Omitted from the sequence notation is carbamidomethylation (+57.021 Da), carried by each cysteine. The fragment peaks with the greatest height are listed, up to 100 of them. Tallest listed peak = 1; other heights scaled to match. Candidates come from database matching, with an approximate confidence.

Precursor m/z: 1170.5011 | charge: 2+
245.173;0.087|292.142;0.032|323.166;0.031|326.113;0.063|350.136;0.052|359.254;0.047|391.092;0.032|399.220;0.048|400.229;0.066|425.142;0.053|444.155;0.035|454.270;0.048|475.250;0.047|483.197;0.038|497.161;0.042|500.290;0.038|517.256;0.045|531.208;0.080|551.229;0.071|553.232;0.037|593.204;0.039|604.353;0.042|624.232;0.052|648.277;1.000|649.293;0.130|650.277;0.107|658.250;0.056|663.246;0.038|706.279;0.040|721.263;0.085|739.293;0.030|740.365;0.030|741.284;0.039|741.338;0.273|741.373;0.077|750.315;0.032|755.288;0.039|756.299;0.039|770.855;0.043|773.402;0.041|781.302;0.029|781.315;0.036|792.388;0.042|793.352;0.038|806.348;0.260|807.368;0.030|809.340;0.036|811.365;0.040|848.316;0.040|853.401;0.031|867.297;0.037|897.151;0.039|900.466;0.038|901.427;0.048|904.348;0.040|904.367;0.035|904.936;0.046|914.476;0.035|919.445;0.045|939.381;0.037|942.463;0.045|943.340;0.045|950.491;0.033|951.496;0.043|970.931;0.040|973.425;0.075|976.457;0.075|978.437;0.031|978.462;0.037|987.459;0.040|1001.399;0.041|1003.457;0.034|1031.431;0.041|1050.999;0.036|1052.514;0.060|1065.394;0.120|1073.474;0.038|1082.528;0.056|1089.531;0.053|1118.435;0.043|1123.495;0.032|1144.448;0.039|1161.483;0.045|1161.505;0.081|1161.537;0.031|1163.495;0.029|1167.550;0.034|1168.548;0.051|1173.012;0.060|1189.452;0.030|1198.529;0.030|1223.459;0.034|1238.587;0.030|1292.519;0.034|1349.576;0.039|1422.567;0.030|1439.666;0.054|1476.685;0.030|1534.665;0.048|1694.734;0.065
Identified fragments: 648.277 (y(5)), 806.348 (y(7)), 1065.394 (b(8)), 721.263 (b(6)-H2O), 1161.505 (precursor-H2O++), 976.457 (y(9)), 551.229 (y(4)), 326.113 (y(2)), 425.142 (b(3)), 1089.531 (y(10)), 350.136 (int. YGE), 1534.665 (b(13)), 901.427 (y(8)-H2O), 919.445 (y(8)), 1001.399 (b(8)-CH4SO), 593.204 (b(5)-H2O), 483.197 (int. PPQC)
Top hit: NYM[Oxidation]DAQYYGEIGIGTPPQCF
Probability: 90%
Modified residues: oxidation on M3 | Formula: C104H146N24O34S2 | Mass error: +0.1 ppm | Intensity explained: 36% | Backbone bonds with an ion: 9 of 19 | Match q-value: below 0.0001 | Organism: Homo sapiens | Peptide ends: one end was not made by the enzyme | Order taken from the database: N1-M3, D4-Y8, G9-E10, G14-T15, P17-Q18, C19-F20

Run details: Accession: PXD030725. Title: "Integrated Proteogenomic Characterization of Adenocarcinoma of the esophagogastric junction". The sample was obtained from Homo sapiens. Recorded for this sample: material: esophagogastric junction tissue. Digest: trypsin. Note that the instrument was autoflex.